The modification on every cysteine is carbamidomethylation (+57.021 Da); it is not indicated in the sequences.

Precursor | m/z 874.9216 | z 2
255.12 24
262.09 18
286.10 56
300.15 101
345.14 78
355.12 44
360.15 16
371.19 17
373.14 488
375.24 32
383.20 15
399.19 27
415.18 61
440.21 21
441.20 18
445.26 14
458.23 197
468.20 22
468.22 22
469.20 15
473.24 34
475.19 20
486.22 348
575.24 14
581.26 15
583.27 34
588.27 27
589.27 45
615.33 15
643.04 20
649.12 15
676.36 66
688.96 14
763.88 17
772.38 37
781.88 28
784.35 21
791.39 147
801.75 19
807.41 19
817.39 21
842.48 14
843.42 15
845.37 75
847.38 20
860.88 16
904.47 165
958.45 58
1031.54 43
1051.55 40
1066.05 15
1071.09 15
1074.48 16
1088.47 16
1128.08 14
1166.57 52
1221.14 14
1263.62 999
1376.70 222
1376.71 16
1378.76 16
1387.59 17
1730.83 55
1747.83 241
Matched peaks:
m/z 375.24: y(3)
m/z 676.36: y(6)
m/z 791.39: y(7)
m/z 904.47: y(8)
m/z 1051.55: y(9)
m/z 1166.57: y(10)
m/z 1263.62: y(11)
m/z 1376.71: y(12)
m/z 781.88: y(14)^2
m/z 817.39: y(15)^2
m/z 373.14: b(4)
m/z 486.22: b(5)
m/z 583.27: b(6)
m/z 845.37: b(8)
m/z 958.45: b(9)
m/z 355.12: b(4)-H2O
m/z 468.20: b(5)-H2O
m/z 345.14: a(4)
m/z 458.23: a(5)
m/z 300.15: internal GEL
m/z 360.15: internal PDF
m/z 371.19: internal AGEL
m/z 473.24: internal LPDF
Leading candidate: DAGELPDFLDETASIR 99%
Mods: none | Bond coverage: 10 of 15 | Protein match: Malate synthase (CCNA_01843, A0A0H3C7J5) | Residues: 57-72 | Neutral mass: 1747.829 Da

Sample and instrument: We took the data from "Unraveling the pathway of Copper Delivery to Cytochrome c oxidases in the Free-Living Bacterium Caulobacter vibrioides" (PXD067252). The sample originates from Caulobacter vibrioides NA1000. Sample details: strain: NA1000; material: whole cells. The protease used was trypsin. The mass spectrometer used for acquisition was timsTOF Pro.